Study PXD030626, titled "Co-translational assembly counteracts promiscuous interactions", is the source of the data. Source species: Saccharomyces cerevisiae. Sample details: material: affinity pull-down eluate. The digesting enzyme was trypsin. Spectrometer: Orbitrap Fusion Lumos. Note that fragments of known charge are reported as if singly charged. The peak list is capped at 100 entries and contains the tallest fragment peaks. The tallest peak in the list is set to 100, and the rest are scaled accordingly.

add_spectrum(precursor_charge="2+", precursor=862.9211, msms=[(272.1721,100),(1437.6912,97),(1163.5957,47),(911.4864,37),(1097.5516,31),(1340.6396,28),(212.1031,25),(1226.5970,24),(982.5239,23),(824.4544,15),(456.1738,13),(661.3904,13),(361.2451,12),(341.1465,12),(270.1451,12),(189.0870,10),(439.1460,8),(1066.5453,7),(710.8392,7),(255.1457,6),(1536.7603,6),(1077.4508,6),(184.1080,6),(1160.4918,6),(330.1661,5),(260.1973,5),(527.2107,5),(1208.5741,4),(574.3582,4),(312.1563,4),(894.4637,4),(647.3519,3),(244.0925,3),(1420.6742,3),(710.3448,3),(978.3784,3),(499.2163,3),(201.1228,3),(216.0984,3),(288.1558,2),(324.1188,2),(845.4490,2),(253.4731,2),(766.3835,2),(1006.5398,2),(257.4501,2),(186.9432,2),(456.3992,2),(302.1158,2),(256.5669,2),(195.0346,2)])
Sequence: TSVPNEDASYSNVTIK - 99%
Modifications: none
Chemical formula: C73H117N19O29
Error: +0.7 ppm
Share of listed intensity explained: 65%
Source protein: Protein MLP1 (MLP1, Q02455)
Species: Saccharomyces cerevisiae
Observed mass: 1723.828 Da
Ion assignments: internal PN-CO = 184.1080; b2 = 189.0870; internal VT = 201.1228; internal PN = 212.1031; internal NE-CO = 216.0984; internal NE = 244.0925; y2 = 260.1973; b3-H2O = 270.1451; b3 = 288.1558; internal PNE = 341.1465; y3 = 361.2451; internal PNED = 456.1738; internal PNEDA = 527.2107; y5 = 574.3582; y6 = 661.3904; y13-H2O++ = 710.3448; y13-NH3++ = 710.8392; y7 = 824.4544; y8-NH3 = 894.4637; y8 = 911.4864; y9 = 982.5239; y10 = 1097.5516; y11-H2O = 1208.5741; y11 = 1226.5970; y12 = 1340.6396; y13-NH3 = 1420.6742; y13 = 1437.6912; y14 = 1536.7603